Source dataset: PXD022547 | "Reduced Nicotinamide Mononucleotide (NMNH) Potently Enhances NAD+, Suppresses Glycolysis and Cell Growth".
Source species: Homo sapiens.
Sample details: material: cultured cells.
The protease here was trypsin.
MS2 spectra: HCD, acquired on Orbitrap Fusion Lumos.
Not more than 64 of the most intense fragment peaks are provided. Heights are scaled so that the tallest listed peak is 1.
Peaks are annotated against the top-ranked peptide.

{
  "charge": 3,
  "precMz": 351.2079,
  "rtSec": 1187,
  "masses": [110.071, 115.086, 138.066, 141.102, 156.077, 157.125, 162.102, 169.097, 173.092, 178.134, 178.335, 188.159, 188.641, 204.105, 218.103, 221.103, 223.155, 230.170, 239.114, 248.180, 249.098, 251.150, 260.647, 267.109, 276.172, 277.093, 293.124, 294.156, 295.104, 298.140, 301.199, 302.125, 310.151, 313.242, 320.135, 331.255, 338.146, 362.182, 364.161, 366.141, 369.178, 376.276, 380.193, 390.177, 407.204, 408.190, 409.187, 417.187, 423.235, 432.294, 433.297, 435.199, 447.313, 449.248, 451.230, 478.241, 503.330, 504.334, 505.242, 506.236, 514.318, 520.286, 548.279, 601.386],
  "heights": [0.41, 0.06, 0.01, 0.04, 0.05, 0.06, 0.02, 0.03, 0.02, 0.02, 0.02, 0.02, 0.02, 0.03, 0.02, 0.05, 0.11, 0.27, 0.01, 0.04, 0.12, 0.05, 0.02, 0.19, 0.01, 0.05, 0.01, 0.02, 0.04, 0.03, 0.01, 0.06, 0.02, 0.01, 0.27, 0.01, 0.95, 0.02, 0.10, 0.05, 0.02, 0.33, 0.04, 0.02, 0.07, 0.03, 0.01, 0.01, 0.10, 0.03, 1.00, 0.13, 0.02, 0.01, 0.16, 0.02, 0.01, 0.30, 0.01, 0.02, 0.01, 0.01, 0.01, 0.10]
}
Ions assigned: Imm-H at 110.071; internal-PA-CO at 141.102; internal-PA at 169.097; a2 at 173.092; y1++ at 188.641; internal-HI-CO at 223.155; tag ion at 230.170; internal-EH-CO at 239.114; internal-EH-H2O at 249.098; internal-HI at 251.150; internal-EH at 267.109; y4++ at 301.199; a3 at 310.151; b3-H2O at 320.135; b3 at 338.146; internal-EHI-H2O at 362.182; y1 at 376.276; internal-EHI at 380.193; a4 at 423.235; y2 at 433.297; b4 at 451.230; y3 at 504.334; a5 at 520.286; b5 at 548.279; y4 at 601.386
Leading candidate: AEHIPAGK[+229.1629]
Estimated confidence: fairly high
Other candidates: none
Modifications: a TMT 6/10/11-plex tag on K8; Monoisotopic mass: 1050.6025 Da; Precursor mass error: -0.6 ppm; Share of listed intensity explained: 79%; Cleavages seen: 5 of 7; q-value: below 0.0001; Species: Homo sapiens